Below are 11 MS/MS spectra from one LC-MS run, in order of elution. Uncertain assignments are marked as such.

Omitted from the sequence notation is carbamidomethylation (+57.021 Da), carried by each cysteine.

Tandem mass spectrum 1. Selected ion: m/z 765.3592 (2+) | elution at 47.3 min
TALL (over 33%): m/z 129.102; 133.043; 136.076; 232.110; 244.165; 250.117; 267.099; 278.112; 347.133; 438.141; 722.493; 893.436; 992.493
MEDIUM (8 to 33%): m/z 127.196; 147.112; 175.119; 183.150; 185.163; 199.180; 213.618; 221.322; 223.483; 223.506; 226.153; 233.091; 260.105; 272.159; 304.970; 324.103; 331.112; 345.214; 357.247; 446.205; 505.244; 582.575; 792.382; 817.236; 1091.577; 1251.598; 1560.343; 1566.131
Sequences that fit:
1) NYCVVTSSICTPK picked at isotope +1, probability 99%
Ion assignments:
ion	m/z
y(1)	147.11
y(2)	244.17
y(3)	345.21
y(4)	505.24
y(7)	792.38
y(8)	893.44
y(9)	992.49
y(10)	1091.58
y(11)	1251.60
b(2)	278.11
b(3)	438.14
y(1)-H2O	129.10
y(2)-H2O	226.15
b(2)-H2O	260.11
a(2)	250.12
internal YC	324.10
immonium C(cam)	133.04
immonium Y	136.08

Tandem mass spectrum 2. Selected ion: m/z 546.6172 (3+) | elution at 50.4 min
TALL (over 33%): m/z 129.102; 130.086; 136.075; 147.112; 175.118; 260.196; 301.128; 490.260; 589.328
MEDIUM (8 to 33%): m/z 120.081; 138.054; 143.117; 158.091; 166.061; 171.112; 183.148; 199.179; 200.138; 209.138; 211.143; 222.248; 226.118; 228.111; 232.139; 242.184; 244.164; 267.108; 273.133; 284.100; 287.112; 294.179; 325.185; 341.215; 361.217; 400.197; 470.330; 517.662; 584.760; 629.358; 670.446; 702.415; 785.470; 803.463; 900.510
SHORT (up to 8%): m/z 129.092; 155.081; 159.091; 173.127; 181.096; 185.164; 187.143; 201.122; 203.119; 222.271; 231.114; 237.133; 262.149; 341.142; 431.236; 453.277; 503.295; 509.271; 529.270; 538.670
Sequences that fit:
1) YHVMANHN(+0.98)SLPILK, probability 95%
Ion assignments:
ion	m/z
y(1)	147.11
y(2)	260.20
y(3)^2	187.14
y(4)	470.33
y(6)	670.45
y(7)	785.47
b(2)	301.13
b(3)	400.20
b(10)^2	584.76
y(1)-H2O	129.10
y(1)-NH3	130.09
y(2)-H2O	242.18
a(2)	273.13
immonium Y	136.08

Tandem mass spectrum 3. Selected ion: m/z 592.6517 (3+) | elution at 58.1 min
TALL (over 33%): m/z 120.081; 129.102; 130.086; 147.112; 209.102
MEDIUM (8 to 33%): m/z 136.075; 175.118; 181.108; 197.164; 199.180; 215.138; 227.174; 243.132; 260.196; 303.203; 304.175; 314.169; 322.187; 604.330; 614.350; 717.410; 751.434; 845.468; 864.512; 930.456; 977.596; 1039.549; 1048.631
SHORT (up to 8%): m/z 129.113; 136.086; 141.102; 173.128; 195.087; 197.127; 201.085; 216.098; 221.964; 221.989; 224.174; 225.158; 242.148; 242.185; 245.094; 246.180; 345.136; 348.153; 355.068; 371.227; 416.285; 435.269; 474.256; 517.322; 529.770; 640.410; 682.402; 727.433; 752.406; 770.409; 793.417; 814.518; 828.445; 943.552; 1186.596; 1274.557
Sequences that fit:
1) KLEAFFGHQLSQEIK picked at isotope +1, probability 99%
Ion assignments:
ion	m/z
y(1)	147.11
y(2)	260.20
y(5)	604.33
y(6)	717.41
y(7)	845.47
y(9)	1039.55
b(2)	242.19
b(3)	371.23
b(7)	793.42
b(9)^2	529.77
y(1)-H2O	129.10
y(1)-NH3	130.09
y(7)-NH3	828.45
b(2)-H2O	224.17
b(2)-NH3	225.16
internal LEA	314.17
internal SQE	345.14
internal EAF	348.15
immonium F	120.08

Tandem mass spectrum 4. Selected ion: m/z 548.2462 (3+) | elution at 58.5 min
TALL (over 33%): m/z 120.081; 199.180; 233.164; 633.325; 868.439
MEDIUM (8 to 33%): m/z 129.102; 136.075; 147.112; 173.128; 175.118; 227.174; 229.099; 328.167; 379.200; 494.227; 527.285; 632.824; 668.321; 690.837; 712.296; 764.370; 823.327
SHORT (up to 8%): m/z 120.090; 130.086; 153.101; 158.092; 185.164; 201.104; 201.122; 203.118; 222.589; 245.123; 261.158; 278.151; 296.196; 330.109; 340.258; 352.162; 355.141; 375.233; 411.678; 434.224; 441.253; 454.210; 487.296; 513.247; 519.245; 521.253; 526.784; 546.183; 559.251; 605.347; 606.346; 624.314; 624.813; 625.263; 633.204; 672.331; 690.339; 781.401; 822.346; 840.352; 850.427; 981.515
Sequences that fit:
1) PMVISSGMQSMDTMK, probability 99%
Ion assignments:
ion	m/z
y(1)	147.11
y(2)	278.15
y(3)	379.20
y(4)	494.23
y(5)	625.26
y(6)	712.30
y(7)	840.35
b(2)	229.10
b(3)	328.17
b(4)	441.25
b(7)	672.33
y(1)-H2O	129.10
y(1)-NH3	130.09
y(7)-H2O	822.35
y(7)-NH3	823.33
y(7)-H2O^2	411.68
a(2)	201.10

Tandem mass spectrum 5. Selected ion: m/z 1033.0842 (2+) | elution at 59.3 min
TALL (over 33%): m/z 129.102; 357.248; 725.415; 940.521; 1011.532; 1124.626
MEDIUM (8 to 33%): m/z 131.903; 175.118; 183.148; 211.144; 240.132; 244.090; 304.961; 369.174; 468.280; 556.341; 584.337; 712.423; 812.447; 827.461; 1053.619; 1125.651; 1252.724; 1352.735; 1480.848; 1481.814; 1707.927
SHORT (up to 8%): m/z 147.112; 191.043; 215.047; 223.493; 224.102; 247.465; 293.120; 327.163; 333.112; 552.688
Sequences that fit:
1) KVNEIKDILAQSPAAEPLK picked at isotope +1, probability 99%
Ion assignments:
ion	m/z
y(1)	147.11
y(3)	357.25
y(7)	725.42
y(8)	812.45
y(9)	940.52
y(10)	1011.53
y(11)	1124.63
y(13)	1352.74
y(14)	1480.85
b(5)	584.34
b(6)	712.42
b(7)	827.46
b(9)	1053.62
b(11)	1252.72
b(16)	1707.93
y(1)-H2O	129.10
y(4)-H2O	468.28
b(2)-NH3	211.14
a(5)	556.34
internal PAA	240.13
internal NE	244.09
internal SPAA	327.16
internal PAAE	369.17

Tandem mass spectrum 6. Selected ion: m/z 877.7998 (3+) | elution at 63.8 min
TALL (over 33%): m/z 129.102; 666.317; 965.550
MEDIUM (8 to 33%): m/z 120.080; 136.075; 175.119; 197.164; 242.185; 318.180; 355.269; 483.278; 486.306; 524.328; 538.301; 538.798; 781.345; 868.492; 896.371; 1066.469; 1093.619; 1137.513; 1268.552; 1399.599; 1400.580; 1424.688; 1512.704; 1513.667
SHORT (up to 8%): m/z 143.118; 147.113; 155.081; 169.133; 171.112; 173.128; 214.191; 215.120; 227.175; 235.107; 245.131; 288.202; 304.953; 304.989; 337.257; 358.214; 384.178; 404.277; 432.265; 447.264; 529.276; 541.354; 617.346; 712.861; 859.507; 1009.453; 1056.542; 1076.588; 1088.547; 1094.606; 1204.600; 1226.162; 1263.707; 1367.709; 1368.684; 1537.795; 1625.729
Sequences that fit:
1) KLKDDQTLDFYGIQPGSTVHVLR picked at isotope +1, probability 99%
Ion assignments:
ion	m/z
y(1)	175.12
y(2)	288.20
y(4)	524.33
y(8)	868.49
y(9)	965.55
y(9)^2	483.28
y(10)	1093.62
y(12)	1263.71
b(2)	242.19
b(9)^2	529.28
b(10)	1204.60
b(11)	1367.71
b(12)	1424.69
b(12)^2	712.86
b(13)	1537.80
y(10)-NH3	1076.59
y(10)-H2O^2	538.30
y(10)-NH3^2	538.80
a(2)	214.19
immonium F	120.08
immonium Y	136.08

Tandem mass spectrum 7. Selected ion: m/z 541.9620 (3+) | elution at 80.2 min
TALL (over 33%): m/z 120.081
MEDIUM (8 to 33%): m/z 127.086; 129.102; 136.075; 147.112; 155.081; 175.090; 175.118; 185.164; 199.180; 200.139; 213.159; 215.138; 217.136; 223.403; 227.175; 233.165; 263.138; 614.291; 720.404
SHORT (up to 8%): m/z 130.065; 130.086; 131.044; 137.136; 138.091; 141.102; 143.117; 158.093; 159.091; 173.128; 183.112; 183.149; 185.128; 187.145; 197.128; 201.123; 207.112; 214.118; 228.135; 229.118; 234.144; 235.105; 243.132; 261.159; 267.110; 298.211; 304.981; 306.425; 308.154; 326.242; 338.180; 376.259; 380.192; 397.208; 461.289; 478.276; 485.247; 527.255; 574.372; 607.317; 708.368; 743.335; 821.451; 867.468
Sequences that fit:
1) VLLLSSPGLEEFYR picked at isotope +1, probability 99%
Ion assignments:
ion	m/z
y(1)	175.12
y(2)	338.18
y(3)	485.25
y(3)^2	243.13
y(4)	614.29
y(5)	743.34
b(2)	213.16
b(3)	326.24
y(1)-NH3	158.09
a(2)	185.16
internal PG-CO	127.09
internal PG	155.08
internal LS-CO	173.13
internal LS-H2O	183.11
internal LL-CO	199.18
internal LS	201.12
internal LL	227.18
internal PGLE	397.21
immonium F	120.08
immonium Y	136.08

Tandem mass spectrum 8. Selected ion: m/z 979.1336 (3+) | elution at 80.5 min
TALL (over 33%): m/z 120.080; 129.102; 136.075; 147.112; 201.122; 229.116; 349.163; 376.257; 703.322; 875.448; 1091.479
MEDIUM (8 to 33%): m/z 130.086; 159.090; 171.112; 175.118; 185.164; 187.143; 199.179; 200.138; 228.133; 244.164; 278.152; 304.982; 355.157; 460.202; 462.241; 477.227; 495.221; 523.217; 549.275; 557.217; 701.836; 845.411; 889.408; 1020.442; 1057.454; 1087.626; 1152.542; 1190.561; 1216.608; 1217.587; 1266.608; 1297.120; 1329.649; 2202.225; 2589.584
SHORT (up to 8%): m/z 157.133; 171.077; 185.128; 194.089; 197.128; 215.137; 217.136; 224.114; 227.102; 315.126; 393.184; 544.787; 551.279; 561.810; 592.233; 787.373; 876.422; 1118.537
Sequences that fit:
1) DLIPNHLSYYIYNHVAMWPEQSDK picked at isotope +2, probability 90%
Ion assignments:
ion	m/z
y(1)	147.11
y(4)	477.23
y(6)	703.32
y(7)	889.41
y(8)	1020.44
y(9)	1091.48
y(10)	1190.56
b(2)	229.12
b(10)	1216.61
y(1)-H2O	129.10
y(1)-NH3	130.09
y(4)-NH3	460.20
y(17)-NH3^2	1057.45
a(2)	201.12
internal VA	171.11
internal PE	227.10
internal PNH	349.16
internal PEQ	355.16
internal IPNH	462.24
internal PNHLS	549.28
internal PEQSD	557.22
immonium Y	136.08
immonium W	159.09

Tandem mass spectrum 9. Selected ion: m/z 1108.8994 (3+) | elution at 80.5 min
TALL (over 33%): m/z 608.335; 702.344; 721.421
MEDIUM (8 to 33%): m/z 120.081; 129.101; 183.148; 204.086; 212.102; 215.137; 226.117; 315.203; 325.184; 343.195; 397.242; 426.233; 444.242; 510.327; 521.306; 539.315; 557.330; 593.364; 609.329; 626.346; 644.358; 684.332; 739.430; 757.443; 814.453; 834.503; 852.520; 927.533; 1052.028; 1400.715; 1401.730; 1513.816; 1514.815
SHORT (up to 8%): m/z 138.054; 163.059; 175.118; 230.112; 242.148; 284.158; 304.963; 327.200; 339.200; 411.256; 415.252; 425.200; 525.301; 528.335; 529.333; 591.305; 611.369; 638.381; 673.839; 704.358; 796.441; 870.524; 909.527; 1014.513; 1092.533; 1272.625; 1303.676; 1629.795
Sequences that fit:
1) RAEQDLTTVTTFASSLASGLASSASEPAKEPAK picked at isotope +3, probability 60%
Ion assignments:
ion	m/z
y(3)	315.20
y(4)	444.24
y(13)	1272.63
b(9)	1014.51
y(1)-H2O	129.10
y(4)-H2O	426.23
y(6)-NH3	626.35
b(12)-NH3^2	673.84
b(21)-H2O^2	1052.03
immonium F	120.08

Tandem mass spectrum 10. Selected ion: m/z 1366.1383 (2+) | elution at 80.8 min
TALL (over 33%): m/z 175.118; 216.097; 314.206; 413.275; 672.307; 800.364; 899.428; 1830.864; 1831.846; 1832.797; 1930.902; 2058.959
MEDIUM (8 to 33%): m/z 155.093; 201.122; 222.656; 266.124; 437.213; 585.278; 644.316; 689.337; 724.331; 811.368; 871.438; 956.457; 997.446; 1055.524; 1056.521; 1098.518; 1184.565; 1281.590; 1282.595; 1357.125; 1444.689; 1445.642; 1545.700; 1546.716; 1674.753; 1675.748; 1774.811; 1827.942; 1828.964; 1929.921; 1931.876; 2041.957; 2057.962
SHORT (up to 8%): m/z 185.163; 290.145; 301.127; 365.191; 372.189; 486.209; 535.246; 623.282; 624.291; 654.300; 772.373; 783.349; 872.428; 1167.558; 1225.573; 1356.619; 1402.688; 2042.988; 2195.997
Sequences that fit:
1) SQVGYHQVGVETYGGGIWSTWFDR picked at isotope +2, probability 99%
Ion assignments:
ion	m/z
y(1)	175.12
y(2)	290.15
y(3)	437.21
y(4)	623.28
y(5)	724.33
y(6)	811.37
y(7)	997.45
y(9)	1167.56
y(11)	1281.59
y(13)	1545.70
y(14)	1674.75
y(16)	1830.86
y(17)	1929.92
y(18)	2057.96
b(2)	216.10
b(4)	372.19
b(5)	535.25
b(6)	672.31
b(7)	800.36
b(8)	899.43
b(9)	956.46
b(10)	1055.52
b(11)	1184.57
b(6)-H2O	654.30
b(7)-NH3	783.35
a(6)	644.32
a(7)	772.37
a(8)	871.44
precursor-NH3^2	1356.62
internal HQ	266.12
internal YH	301.13
internal HQV	365.19
internal GYHQ	486.21
y(4) 13C	624.29
b(10) 13C	1056.52
y(11) 13C	1282.60
precursor-NH3^2 13C	1357.13
y(13) 13C	1546.72
y(14) 13C	1675.75
y(18) 13C	2058.96

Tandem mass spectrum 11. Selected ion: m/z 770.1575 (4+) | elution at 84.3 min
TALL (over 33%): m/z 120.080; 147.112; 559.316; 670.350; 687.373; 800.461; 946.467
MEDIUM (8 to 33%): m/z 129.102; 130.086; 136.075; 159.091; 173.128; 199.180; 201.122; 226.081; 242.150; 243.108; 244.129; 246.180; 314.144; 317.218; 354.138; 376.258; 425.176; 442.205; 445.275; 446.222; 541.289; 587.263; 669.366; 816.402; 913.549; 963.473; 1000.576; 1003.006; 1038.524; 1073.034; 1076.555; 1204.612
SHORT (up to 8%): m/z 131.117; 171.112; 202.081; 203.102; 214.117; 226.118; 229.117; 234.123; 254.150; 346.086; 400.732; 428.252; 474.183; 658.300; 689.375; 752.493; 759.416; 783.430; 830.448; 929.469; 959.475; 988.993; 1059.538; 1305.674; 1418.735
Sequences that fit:
1) TTDKLQEFLQTLKDDDLASLLQNQAVK picked at isotope +2, probability 99%
Ion assignments:
ion	m/z
y(1)	147.11
y(2)	246.18
y(3)	317.22
y(4)	445.28
y(7)	800.46
y(7)^2	400.73
y(8)	913.55
y(9)	1000.58
b(2)	203.10
b(4)	446.22
b(6)	687.37
b(7)	816.40
b(8)	963.47
b(9)	1076.56
b(10)	1204.61
b(11)	1305.67
b(12)	1418.74
b(16)^2	946.47
b(17)^2	1003.01
b(18)^2	1038.52
y(1)-H2O	129.10
y(1)-NH3	130.09
y(4)-NH3	428.25
y(7)-NH3	783.43
b(5)-H2O	541.29
b(9)-NH3	1059.54
b(19)-H2O^2	1073.03
internal AV	171.11
internal SL-CO	173.13
internal SL	201.12
internal DL	229.12
internal LQ	242.15
internal QN	243.11
internal DK	244.13
internal NQA	314.14
internal DDD	346.09
internal QNQA	442.21
internal KDDD	474.18
immonium F	120.08

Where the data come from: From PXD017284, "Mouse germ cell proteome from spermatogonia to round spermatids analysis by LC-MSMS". Sampled organism(s): Mus musculus. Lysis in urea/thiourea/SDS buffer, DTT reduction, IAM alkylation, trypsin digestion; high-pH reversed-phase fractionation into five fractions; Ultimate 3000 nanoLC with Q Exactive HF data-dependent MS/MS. Sample conditions: material: male germ cells; fraction: fraction 4. Cleavage enzyme: trypsin. Fragmentation: HCD; instrument: Q Exactive HF.